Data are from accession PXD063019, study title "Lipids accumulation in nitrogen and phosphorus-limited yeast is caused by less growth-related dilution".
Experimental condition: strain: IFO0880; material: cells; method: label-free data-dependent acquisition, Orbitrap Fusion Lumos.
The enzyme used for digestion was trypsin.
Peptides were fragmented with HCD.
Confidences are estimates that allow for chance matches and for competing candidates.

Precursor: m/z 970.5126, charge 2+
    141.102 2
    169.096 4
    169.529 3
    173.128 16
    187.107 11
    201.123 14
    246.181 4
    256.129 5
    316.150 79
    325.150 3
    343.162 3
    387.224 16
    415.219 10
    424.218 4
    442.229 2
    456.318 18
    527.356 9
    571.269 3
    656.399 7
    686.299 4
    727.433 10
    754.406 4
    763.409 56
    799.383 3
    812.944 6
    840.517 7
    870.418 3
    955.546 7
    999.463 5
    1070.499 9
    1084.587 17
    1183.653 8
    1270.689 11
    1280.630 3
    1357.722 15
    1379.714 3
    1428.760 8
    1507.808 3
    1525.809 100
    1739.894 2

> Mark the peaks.
246.181	y2
456.318	y4
527.356	y5
656.399	y6
727.433	y7
840.517	y8
955.546	y9
1084.587	y10
1183.653	y11
1270.689	y12
1357.722	y13
1428.760	y14
1525.809	y15
763.409	y15 2+
812.944	y16 2+
1739.894	y17
201.123	b2
316.150	b3
415.219	b4
1507.808	y15-H2O
754.406	y15-H2O 2+
173.128	a2
387.224	a4
141.102	int. PA-CO
169.096	int. PA
187.107	int. SV
256.129	int. PAS
343.162	int. PASS
442.229	int. PASSV
571.269	int. PASSVE

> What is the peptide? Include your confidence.
1. SIDVPASSVEDLAEAPIVK (0.99)

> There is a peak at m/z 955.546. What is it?
The identity of the m/z 955.546 peak is y9: the last 9 residues (DLAEAPIVK), charge 1+.

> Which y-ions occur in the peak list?
y2, y4, y5, y6, y7, y8, y9, y10, y11, y12, y13, y14, y15, y16 and y17.